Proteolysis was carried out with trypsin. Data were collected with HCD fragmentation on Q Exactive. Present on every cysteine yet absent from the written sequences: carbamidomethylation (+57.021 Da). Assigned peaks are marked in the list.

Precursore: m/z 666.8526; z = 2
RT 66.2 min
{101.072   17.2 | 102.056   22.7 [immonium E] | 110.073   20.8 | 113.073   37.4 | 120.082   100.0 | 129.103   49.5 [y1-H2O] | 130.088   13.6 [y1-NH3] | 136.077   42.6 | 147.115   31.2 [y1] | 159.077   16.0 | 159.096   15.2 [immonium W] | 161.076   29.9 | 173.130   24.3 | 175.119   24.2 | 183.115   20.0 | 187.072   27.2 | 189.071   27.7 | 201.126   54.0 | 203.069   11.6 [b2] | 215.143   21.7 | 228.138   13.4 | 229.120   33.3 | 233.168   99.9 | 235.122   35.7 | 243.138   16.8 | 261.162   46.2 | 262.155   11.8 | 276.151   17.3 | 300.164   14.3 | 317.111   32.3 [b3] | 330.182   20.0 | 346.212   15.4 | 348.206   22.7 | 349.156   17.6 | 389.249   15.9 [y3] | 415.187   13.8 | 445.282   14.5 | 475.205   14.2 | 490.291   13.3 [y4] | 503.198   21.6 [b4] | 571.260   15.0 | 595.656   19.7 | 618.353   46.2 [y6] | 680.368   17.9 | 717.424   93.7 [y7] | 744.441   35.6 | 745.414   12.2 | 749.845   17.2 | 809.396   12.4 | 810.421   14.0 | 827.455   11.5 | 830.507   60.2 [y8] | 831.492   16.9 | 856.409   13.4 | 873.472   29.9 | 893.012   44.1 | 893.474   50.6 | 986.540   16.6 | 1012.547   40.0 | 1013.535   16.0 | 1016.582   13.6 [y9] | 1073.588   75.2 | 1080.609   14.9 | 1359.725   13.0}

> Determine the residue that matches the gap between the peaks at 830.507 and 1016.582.
Measured gap 186.075 versus residue mass 186.079: a match to tryptophan (W).

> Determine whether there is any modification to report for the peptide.
No, none to report.

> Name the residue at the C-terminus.
That is lysine (K).

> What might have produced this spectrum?
DSNWIVGATLEK
P(correct): 0.99

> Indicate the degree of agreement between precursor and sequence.
From the calculated m/z, 666.8433, an error of +13.9 ppm follows.

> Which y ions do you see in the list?
y1, y3, y4, y6, y7, y8 and y9.

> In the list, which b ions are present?
b2, b3 and b4.